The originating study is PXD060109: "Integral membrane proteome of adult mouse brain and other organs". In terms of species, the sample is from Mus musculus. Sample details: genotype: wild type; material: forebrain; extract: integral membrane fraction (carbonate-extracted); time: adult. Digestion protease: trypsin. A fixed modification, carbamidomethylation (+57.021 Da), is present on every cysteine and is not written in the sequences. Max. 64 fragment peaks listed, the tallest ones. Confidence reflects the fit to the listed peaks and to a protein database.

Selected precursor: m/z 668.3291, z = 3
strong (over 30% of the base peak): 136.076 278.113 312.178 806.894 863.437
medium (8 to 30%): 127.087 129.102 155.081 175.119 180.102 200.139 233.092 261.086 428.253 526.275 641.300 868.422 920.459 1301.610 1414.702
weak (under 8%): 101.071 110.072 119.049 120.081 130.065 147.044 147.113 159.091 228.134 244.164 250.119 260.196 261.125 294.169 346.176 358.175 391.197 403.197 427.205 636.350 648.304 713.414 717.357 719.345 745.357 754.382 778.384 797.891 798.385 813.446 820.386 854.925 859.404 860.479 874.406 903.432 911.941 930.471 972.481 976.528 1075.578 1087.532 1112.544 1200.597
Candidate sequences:
#1 YNLGGTREPFNIDVDHR (confident, 99%)
Calculated monoisotopic mass: 2001.9657 Da
Precursor error: -0.1 ppm
Explained intensity: 69%
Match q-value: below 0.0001
Order taken from the database: G5-E8, P9-F10
Fragment assignments: y2+ (312.18), imm(Y) (136.08), b2+ (278.11), y14++ (806.89), y15++ (863.44), y1+ (175.12), y5+ (641.30), y4+ (526.28), b2-NH3+ (261.09), y16++ (920.46), y7+ (868.42), internal-NL-CO (200.14), a2+ (250.12), y13++ (778.38), y14-NH3++ (798.39), y6+ (754.38), imm(F) (120.08), imm(H) (110.07), y2-H2O+ (294.17), y15-NH3++ (854.93), b8-NH3+ (874.41), y3+ (427.21), y9+ (1112.54), y14-H2O++ (797.89), b7-NH3+ (745.36), y16-NH3++ (911.94), b3+ (391.20), internal-NL (228.13)